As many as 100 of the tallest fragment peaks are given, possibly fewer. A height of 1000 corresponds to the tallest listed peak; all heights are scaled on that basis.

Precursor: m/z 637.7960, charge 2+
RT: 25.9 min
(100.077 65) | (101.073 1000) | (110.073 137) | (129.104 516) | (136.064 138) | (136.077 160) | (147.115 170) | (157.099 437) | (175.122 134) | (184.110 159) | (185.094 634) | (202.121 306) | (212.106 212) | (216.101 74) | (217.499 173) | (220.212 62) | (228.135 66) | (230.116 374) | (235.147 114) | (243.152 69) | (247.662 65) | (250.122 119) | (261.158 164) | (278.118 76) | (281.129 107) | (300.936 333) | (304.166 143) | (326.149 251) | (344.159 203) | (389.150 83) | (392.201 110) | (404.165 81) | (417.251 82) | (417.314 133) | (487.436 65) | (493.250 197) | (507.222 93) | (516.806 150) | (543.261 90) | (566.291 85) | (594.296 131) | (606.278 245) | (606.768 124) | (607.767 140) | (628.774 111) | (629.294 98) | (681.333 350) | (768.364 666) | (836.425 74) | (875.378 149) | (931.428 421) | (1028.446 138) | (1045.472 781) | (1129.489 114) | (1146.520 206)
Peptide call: [Carbamidomethyl]-ATNYSSTTMNK
Probability correct: 85%
Modified residues: carbamidomethylation on the N-terminus | Elemental formula: C51H83N15O21S | Theoretical neutral mass: 1273.5609 Da | Bond coverage: 10 of 10 | Neutral mass: 1273.577 Da
Peak identities:
101.07 a1
129.10 y1-18
136.08 Imm-Y
147.12 y1
202.12 a2
212.11 b2-18
216.10 TN internal
230.12 b2
250.12 NY-28 internal
261.16 y2
278.12 NY internal
326.15 b3-18
344.16 b3
392.20 y3
493.25 y4
507.22 b4
594.30 y5
681.33 y6
768.36 y7
931.43 y8
1028.45 y9-17
1045.47 y9
1129.49 y10-17
1146.52 y10

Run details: Recorded for this sample: material: bacterial cells; medium: meat simulation medium; time: exponential growth phase. Digestion: trypsin. MS instrument: Q Exactive HF-X | fragmentation: HCD.